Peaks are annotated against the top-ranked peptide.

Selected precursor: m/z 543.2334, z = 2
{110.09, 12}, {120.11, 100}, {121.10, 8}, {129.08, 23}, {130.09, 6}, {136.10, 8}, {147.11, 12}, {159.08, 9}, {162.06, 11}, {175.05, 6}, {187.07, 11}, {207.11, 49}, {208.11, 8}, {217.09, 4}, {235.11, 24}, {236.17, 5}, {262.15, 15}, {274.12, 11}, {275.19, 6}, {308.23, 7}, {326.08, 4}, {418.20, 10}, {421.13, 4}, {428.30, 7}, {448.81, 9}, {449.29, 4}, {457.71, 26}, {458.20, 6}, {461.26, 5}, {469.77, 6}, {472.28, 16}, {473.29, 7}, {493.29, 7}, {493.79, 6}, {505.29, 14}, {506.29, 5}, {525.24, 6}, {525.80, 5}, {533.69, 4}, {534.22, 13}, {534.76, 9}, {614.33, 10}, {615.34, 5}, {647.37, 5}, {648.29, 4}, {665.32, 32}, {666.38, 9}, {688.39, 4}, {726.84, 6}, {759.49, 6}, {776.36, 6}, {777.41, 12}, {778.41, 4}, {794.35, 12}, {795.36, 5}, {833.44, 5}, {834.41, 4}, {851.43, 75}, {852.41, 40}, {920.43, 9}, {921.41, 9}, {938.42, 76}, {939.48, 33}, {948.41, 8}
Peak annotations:
m/z 938.42: y9
m/z 851.43: y8
m/z 207.11: a2
m/z 852.41: y8 iso1
m/z 939.48: y9 iso1
m/z 665.32: y6
m/z 235.11: b2
m/z 129.08: y1-H2O
m/z 262.15: y2
m/z 505.29: y5
m/z 534.22: prec-H2O++
m/z 794.35: y7
m/z 777.41: y7-NH3
m/z 147.11: y1
m/z 274.12: b3-H2O
m/z 418.20: y4
m/z 921.41: y9-NH3 or b9-H2O
m/z 666.38: y6 iso1
m/z 920.43: y9-H2O
m/z 776.36: y7-H2O
m/z 469.77: y9++
m/z 506.29: y5 iso1
m/z 647.37: y6-H2O
m/z 795.36: y7 iso1
m/z 833.44: y8-H2O
m/z 217.09: b2-H2O
m/z 778.41: y7-NH3 iso1
m/z 421.13: b4
Call: FSGEC(cam)SGVDK [0.99]
Modifications: carbamidomethylation on C5
Molecular formula: C44H68N12O18S
Share of listed intensity explained: 59%
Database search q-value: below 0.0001
From protein: Uncharacterized protein (Nmar_1694, A9A2R3)
Location: 223-232
Precursor neutral mass: 1084.452 Da
Order not shown by the fragments: G7-V8

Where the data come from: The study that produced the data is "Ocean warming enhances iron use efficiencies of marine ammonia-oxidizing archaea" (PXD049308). Organism: Nitrosopumilus maritimus SCM1. The sample: strain: SCM1; material: whole cells; medium: trace metal clean medium with 1 mM ammonia. The digest was prepared with trypsin. Tandem mass spectra were obtained on Orbitrap Fusion. Fragments were measured at unit resolution, so match them within 0.5 m/z.